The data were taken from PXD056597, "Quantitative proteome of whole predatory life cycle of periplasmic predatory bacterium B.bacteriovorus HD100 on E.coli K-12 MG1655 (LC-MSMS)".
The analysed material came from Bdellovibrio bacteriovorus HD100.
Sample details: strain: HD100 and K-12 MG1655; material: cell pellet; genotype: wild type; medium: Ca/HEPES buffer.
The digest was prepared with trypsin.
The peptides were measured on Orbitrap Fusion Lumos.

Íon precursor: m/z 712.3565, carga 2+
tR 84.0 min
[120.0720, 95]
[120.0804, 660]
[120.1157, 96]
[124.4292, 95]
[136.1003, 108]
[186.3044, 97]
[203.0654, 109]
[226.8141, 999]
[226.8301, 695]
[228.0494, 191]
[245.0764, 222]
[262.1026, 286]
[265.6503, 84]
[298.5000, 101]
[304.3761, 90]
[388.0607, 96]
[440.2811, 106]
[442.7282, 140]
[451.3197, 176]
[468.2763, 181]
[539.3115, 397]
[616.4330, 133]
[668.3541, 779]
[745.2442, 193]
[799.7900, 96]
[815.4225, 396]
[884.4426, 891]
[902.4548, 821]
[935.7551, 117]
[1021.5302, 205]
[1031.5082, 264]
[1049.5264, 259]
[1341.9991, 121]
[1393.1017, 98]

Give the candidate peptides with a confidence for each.
(+304.21)-YAEFSFINE [very high]

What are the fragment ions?
y(2) (262.1026), b(1) (468.2763), b(2) (539.3115), b(3) (668.3541), b(4) (815.4225), b(5) (902.4548), b(6) (1049.5264), y(2)-NH3 (245.0764), b(5)-H2O (884.4426), b(6)-H2O (1031.5082), a(1) (440.2811), a(6) (1021.5302), imm F (120.0804)

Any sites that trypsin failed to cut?
Count: 0.

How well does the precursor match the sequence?
Calculated m/z: 712.3569; error: -0.5 ppm.

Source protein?
Uncharacterized protein (Bd3588, Q6MHF9), residues 168 to 176.

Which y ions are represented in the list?
y2.